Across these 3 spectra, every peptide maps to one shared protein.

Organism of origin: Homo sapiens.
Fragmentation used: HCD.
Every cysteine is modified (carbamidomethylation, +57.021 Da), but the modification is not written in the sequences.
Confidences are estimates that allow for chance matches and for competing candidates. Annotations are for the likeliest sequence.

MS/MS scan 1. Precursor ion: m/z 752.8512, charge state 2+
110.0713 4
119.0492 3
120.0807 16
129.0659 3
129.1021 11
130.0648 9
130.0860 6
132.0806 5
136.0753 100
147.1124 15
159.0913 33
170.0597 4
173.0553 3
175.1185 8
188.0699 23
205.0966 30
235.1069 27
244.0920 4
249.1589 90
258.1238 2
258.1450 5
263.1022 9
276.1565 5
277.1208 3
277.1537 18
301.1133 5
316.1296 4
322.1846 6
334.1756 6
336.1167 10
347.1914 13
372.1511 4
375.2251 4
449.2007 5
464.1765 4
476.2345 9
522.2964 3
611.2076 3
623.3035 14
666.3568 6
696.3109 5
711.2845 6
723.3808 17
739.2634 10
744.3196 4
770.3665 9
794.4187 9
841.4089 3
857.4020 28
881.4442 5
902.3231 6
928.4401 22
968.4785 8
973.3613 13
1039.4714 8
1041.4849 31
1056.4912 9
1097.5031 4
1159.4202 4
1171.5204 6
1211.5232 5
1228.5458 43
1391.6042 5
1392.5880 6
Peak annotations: 147.1124 [y1 +K] | 276.1565 [y2 +E] | 347.1914 [y3 +A] | 476.2345 [y4 +E] | 623.3035 [y5 +F] | 770.3665 [y6 +F] | 857.4020 [y7 +S] | 928.4401 [y8 +A] | 1056.4912 [y9 +Q] | 1171.5204 [y10 +D] | 1228.5458 [y11 +G] | 1391.6042 [y12 +Y] | 696.3109 [y12^2] | 277.1537 [b2 +LY] | 334.1756 [b3 +G] | 449.2007 [b4 +D] | 129.1021 [y1-H2O] | 130.0860 [y1-NH3] | 258.1450 [y2-H2O] | 1039.4714 [y9-NH3] | 1211.5232 [b11-H2O] | 249.1589 [a2] | 173.0553 [int(GD)] | 235.1069 [int(SF)] | 244.0920 [int(DQ)] | 301.1133 [int(GDQ)] | 336.1167 [int(YGD)] | 372.1511 [int(GDQA)] | 464.1765 [int(YGDQ)] | 120.0807 [F immonium] | 136.0753 [Y immonium]
Best hit: LYGDQASFFEAEK
Conf.: near certain, 99%

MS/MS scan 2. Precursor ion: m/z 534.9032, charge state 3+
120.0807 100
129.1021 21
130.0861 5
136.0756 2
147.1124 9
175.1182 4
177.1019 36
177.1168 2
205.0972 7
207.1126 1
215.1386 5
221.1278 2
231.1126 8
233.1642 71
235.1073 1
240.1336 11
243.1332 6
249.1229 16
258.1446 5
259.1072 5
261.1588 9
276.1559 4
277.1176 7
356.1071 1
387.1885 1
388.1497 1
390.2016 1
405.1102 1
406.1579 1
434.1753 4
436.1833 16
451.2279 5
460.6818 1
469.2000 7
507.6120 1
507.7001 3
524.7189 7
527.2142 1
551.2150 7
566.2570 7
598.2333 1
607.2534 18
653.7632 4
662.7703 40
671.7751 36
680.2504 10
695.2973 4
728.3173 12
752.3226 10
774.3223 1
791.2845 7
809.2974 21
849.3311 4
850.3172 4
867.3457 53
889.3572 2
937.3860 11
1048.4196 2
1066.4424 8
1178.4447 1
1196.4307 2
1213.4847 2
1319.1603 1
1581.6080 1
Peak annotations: 147.1124 [y1 +K] | 276.1559 [y2 +E] | 436.1833 [y3 +C] | 551.2150 [y4 +D] | 680.2504 [y5 +E] | 809.2974 [y6 +E] | 937.3860 [y7 +K] | 469.2000 [y7^2] | 1066.4424 [y8 +E] | 1213.4847 [y9 +F] | 607.2534 [y9^2] | 671.7751 [y10^2 +E] | 728.3173 [y11^2 +I] | 261.1588 [b2 +FI] | 390.2016 [b3 +E] | 129.1021 [y1-H2O] | 130.0861 [y1-NH3] | 258.1446 [y2-H2O] | 791.2845 [y6-H2O] | 460.6818 [y7-NH3^2] | 1048.4196 [y8-H2O] | 524.7189 [y8-H2O^2] | 662.7703 [y10-H2O^2] | 233.1642 [a2] | 215.1386 [int(IE-CO)] | 243.1332 [int(IE)] | 249.1229 [int(EF-CO)] | 259.1072 [int(EF-H2O)] | 277.1176 [int(EF)] | 387.1885 [int(EKE)] | 388.1497 [int(EFE-H2O)] | 406.1579 [int(EFE)] | 120.0807 [F immonium]
Best hit: FIEFEKEEDCEK
Conf.: near certain, 99%

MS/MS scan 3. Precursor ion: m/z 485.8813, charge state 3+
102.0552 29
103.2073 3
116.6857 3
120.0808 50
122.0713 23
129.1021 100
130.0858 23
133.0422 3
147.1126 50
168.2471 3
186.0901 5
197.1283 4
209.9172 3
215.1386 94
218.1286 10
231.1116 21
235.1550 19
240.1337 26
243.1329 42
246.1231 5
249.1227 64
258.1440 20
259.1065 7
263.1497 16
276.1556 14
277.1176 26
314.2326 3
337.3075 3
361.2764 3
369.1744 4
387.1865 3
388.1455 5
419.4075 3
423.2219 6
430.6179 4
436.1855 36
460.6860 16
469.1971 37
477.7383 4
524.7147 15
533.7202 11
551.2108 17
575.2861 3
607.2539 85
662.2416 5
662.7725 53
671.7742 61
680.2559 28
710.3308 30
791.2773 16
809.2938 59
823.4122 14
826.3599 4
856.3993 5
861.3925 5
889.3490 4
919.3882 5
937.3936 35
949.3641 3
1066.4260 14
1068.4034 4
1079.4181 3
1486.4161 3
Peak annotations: 147.1126 [y1 +K] | 276.1556 [y2 +E] | 436.1855 [y3 +C] | 551.2108 [y4 +D] | 680.2559 [y5 +E] | 809.2938 [y6 +E] | 937.3936 [y7 +K] | 469.1971 [y7^2] | 1066.4260 [y8 +E] | 533.7202 [y8^2] | 607.2539 [y9^2 +F] | 671.7742 [y10^2 +E] | 243.1329 [b2 +IE] | 129.1021 [y1-H2O] | 130.0858 [y1-NH3] | 258.1440 [y2-H2O] | 662.2416 [y5-H2O] | 791.2773 [y6-H2O] | 919.3882 [y7-H2O] | 460.6860 [y7-NH3^2] | 524.7147 [y8-H2O^2] | 662.7725 [y10-H2O^2] | 215.1386 [a2] | 249.1227 [int(EF-CO)] | 259.1065 [int(EF-H2O)] | 277.1176 [int(EF)] | 369.1744 [int(EKE-H2O)] | 387.1865 [int(EKE)] | 102.0552 [E immonium] | 120.0808 [F immonium] | 133.0422 [C(cam) immonium]
Best hit: IEFEKEEDCEK
Conf.: near certain, 99%

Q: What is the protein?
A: Peptidyl-prolyl cis-trans isomerase-like 4 (PPIL4, Q8WUA2).

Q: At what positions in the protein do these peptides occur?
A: LYGDQASFFEAEK (70-82), FIEFEKEEDCEK (285-296), IEFEKEEDCEK (286-296).

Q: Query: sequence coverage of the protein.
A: In residues: 25 of 492, or 5%.